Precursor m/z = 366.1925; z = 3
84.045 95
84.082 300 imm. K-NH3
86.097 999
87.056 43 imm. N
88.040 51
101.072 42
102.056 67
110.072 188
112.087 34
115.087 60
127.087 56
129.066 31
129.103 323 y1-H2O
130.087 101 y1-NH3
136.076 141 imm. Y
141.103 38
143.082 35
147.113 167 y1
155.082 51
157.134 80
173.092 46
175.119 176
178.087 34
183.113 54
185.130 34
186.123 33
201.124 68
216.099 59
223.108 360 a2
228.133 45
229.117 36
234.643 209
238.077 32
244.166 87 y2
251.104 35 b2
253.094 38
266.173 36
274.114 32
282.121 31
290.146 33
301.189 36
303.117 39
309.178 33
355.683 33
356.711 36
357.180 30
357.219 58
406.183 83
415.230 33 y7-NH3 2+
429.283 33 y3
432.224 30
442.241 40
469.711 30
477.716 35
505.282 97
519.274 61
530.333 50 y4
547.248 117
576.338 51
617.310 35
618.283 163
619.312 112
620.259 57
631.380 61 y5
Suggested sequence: SYTNTTK[Carbamidomethyl]PK
Posterior probability: 75%
Other contenders: other, probability 25%
Observed mass: 1095.556 Da

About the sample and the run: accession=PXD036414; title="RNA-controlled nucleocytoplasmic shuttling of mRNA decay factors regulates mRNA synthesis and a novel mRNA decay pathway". The sample comes from Saccharomyces cerevisiae. Recorded for this sample: treatment: anti-FLAG pull-down (bait Xrn1-FLAG); extract: SDS-PAGE in-gel tryptic digest. Digestion protease: trypsin. The instrument was Q Exactive, and the fragmentation method was HCD.